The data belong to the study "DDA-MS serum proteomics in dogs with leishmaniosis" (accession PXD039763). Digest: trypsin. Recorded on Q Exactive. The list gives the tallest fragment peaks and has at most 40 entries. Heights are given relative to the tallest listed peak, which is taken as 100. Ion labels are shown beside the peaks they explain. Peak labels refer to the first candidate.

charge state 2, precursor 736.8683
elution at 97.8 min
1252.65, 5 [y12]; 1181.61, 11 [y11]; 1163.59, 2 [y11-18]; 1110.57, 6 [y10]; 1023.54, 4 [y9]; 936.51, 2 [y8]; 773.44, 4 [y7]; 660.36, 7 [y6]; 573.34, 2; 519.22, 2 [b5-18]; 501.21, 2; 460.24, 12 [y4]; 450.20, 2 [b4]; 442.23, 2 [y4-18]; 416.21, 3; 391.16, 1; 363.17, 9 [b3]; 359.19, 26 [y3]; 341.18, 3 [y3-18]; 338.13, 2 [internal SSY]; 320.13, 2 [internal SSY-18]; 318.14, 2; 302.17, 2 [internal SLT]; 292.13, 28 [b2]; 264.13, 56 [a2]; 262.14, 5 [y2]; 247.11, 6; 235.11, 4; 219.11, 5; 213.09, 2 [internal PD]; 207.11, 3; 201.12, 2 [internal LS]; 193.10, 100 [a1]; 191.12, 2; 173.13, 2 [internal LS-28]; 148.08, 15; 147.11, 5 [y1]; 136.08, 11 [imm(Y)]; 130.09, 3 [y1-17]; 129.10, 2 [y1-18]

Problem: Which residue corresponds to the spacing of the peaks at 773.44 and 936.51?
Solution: The separation is 163.07, consistent with tyrosine (Y) at residue mass 163.06.

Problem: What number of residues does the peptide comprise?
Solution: Its length is 13 residues.

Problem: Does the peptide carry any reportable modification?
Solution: Yes, the peptide carries carbamidomethylation on the N-terminus.

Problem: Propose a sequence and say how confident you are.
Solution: [Carbamidomethyl]-YAASSYLSLTPDK, probability 85% / none of these, probability 15%

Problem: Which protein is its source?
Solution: Ig-like domain-containing protein (A0A8C0SZ77), residues 66 to 78 (other genes whose proteins hold it: 14).

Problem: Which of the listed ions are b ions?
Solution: b2, b3 and b4.

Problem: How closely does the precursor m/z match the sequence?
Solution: Error in ppm: +1.7 (calculated m/z 736.8670).